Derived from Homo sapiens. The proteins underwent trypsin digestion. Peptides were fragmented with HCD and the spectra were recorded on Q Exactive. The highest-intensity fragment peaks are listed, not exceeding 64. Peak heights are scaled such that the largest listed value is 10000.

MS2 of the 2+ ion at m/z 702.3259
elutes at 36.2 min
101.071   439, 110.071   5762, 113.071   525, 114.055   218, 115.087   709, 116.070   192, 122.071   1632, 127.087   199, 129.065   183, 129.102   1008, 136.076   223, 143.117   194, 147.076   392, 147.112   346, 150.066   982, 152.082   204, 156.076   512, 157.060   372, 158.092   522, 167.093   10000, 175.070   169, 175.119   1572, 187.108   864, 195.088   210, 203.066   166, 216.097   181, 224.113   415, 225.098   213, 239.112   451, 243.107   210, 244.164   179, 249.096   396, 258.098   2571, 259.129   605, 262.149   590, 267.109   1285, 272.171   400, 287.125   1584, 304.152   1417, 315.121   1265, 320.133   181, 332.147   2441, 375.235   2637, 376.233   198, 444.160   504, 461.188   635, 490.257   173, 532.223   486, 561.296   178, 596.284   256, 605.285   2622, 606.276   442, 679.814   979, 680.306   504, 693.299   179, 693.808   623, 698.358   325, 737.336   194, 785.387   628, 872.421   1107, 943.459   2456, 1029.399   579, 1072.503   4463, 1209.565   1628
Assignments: 175.119 = y1 | 262.149 = y2 | 375.235 = y3 | 490.257 = y4 | 561.296 = y5 | 698.358 = y6 | 785.387 = y7 | 872.421 = y8 | 943.459 = y9 | 1072.503 = y10 | 1209.565 = y11 | 605.285 = y11(2+) | 332.147 = b2 | 461.188 = b3 | 532.223 = b4 | 1029.399 = b9 | 158.092 = y1-17 | 596.284 = y11-18(2+) | 167.093 = a1 | 304.152 = a2 | 693.808 = precursor-17(2+) | 147.076 = internal SS-28 | 157.060 = internal SS-18 | 175.070 = internal SS | 225.098 = internal SH | 239.112 = internal HE-28 | 249.096 = internal HE-18 | 267.109 = internal HE | 110.071 = immonium H
Candidate: H[Carbamidomethyl]HEASSHADISR
Estimated confidence: weak
Other candidates: [Carbamidomethyl]-HHEASSHADISR (weak)